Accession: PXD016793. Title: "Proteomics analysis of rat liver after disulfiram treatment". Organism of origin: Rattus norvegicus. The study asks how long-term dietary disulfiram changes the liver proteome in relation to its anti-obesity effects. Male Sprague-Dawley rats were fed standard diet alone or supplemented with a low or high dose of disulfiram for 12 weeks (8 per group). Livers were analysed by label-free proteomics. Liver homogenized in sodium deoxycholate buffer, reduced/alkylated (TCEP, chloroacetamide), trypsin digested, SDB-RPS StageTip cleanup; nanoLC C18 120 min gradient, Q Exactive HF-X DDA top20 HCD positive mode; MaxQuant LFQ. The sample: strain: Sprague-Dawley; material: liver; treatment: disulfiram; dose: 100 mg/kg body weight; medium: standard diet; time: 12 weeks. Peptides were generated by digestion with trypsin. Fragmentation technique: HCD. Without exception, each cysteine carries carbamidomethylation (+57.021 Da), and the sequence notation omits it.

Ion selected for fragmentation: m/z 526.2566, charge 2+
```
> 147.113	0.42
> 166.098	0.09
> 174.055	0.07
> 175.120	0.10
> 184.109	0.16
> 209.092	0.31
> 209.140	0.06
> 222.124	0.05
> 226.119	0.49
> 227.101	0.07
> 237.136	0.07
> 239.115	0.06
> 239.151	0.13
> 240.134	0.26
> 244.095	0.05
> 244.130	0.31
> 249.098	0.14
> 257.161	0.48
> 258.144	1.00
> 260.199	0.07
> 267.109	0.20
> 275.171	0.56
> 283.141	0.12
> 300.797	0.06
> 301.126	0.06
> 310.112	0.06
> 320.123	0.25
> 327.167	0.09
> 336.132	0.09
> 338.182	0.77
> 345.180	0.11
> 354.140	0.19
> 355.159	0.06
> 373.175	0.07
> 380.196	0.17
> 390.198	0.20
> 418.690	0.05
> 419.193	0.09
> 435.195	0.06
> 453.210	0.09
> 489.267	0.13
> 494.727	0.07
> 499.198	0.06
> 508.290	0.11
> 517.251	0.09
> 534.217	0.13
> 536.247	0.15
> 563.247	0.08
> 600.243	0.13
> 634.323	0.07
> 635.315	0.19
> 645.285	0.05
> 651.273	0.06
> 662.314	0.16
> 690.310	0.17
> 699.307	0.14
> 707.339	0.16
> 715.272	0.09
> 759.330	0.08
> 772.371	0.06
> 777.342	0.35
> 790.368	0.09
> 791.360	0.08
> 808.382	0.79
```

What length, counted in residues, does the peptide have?
Peptide length = 8 residues.

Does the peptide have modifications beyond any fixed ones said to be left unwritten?
Yes: dioxidation on W4.

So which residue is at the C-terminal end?
Lysine [K].

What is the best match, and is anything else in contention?
1) DKTW(diox)VDQK, 0.90

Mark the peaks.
{"y2-NH3": 258.144, "y6": 808.382, "y2": 275.171, "b2-H2O": 226.119, "y2-H2O": 257.161, "y1": 147.113, "b6": 777.342, "b2": 244.130, "TW(diox) internal": 320.123, "y3": 390.198, "y5-NH3": 690.310, "y5": 707.339, "b5": 662.314, "TW(diox)VD internal": 534.217, "y4": 489.267, "b3": 345.180, "parent-H2O++": 517.251, "y6-H2O": 790.368, "TW(diox)V internal": 419.193, "b7++": 453.210, "b3-H2O": 327.167, "b6-H2O": 759.330, "y6-NH3": 791.360, "b4": 563.247, "y3-NH3": 373.175, "b2-NH3": 227.101, "a5": 634.323, "DQ internal": 244.095, "b5-NH3": 645.285}